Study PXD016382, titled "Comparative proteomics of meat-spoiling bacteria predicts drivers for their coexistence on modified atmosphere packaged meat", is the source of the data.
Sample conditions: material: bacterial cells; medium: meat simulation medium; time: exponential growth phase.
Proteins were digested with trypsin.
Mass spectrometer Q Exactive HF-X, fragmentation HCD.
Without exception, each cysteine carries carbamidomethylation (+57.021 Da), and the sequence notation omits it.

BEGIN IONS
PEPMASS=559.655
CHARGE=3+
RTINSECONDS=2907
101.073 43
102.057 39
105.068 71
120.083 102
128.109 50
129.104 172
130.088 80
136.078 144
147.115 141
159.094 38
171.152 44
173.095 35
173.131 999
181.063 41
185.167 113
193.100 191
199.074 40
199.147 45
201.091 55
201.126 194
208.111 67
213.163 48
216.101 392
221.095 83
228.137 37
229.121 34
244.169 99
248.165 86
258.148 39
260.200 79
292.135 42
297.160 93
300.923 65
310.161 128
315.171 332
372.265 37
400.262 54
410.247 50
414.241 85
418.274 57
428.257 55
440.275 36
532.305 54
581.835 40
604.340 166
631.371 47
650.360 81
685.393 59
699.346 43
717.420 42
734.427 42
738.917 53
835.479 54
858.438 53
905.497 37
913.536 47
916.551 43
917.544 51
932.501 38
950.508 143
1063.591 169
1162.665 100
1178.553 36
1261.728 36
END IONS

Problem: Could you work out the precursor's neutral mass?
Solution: Neutral mass = 3 × (m/z − 1.00728) = 1675.943 Da.

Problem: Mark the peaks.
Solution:
101.073 → imm. Q
120.083 → imm. F
129.104 → y1-H2O
130.088 → y1-NH3
147.115 → y1
173.131 → a2
201.126 → b2
244.169 → y2
297.160 → internal SQV-H2O
315.171 → internal SQV
372.265 → y3
414.241 → internal SQVV
428.257 → internal ISQV
532.305 → y9²⁺
581.835 → y10²⁺
631.371 → y11²⁺
734.427 → y6
738.917 → y13²⁺
835.479 → y7
932.501 → y8-H2O
950.508 → y8
1063.591 → y9
1162.665 → y10
1261.728 → y11

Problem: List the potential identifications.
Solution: SISQVVIDTTNFKPK [confident]